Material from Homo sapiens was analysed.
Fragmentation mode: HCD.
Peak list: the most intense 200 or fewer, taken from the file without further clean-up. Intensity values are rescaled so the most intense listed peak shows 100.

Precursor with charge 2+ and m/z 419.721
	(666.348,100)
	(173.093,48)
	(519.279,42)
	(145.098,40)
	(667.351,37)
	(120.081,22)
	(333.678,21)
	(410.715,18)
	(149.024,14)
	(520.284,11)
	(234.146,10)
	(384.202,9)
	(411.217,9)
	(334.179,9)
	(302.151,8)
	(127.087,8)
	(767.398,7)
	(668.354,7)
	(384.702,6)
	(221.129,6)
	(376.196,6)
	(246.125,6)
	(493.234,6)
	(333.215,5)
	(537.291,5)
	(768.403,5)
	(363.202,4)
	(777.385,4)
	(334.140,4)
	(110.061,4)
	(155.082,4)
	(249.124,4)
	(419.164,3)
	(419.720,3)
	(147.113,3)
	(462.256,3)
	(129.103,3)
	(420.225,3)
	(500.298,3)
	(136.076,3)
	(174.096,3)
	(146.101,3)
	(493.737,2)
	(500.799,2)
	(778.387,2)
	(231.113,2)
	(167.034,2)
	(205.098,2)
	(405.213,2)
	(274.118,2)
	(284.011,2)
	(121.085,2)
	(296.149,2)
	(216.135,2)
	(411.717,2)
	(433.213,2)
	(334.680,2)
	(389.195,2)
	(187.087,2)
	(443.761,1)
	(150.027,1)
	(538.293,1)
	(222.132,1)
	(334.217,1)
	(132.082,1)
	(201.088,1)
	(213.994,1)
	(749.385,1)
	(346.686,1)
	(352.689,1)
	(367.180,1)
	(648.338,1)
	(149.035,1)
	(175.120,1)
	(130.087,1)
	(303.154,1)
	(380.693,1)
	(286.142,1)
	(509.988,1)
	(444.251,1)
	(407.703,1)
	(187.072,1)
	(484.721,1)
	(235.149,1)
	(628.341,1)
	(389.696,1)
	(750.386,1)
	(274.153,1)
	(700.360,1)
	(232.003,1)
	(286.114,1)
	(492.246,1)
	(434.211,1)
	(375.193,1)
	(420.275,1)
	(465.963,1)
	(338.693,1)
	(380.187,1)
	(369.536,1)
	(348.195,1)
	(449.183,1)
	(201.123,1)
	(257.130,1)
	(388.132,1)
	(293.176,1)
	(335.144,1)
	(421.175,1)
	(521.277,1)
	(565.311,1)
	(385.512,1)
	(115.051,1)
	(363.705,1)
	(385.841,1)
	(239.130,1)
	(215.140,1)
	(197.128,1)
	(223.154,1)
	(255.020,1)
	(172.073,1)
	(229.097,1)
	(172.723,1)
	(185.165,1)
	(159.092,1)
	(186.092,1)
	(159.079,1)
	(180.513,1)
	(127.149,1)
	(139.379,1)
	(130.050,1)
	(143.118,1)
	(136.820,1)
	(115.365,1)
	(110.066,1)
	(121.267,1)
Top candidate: ATFGEVSK
Confidence: near certain
PTMs: none
Elemental formula: C37H59N9O13
Bond coverage: 7 of 7
Precursor neutral mass: 837.427 Da
Order not shown by the fragments: none
Peak assignments:
120.081	imm. F
121.085	imm. F 13C
129.103	y1-H2O
130.087	y1-NH3
145.098	a2
146.101	a2 13C
147.113	y1
155.082	b2-H2O
159.079	internal-GE-CO
173.093	b2
174.096	b2 13C
187.072	internal-GE
205.098	internal-FG
216.135	y2-H2O
221.129	internal-TF-CO
222.132	internal-TF-CO 13C
231.113	internal-TF-H2O
234.146	y2
235.149	y2 13C
249.124	internal-TF
286.142	internal-GEV
302.151	b3-H2O
303.154	b3-H2O 13C
333.215	y3
333.678	y6^2
334.140	internal-FGE
334.179	y6^2 13C
334.680	y6^2 13C2
375.193	y7-H2O^2
384.202	y7^2
384.702	y7^2 13C
410.715	p-H2O^2
411.217	p-H2O^2 13C
411.717	p-H2O^2 13C2
419.720	p^2
420.225	p^2 13C
433.213	internal-FGEV
444.251	y4-H2O
462.256	y4
519.279	y5
520.284	y5 13C
648.338	y6-H2O
666.348	y6
667.351	y6 13C
668.354	y6 13C2
749.385	y7-H2O
750.386	y7-H2O 13C
767.398	y7
768.403	y7 13C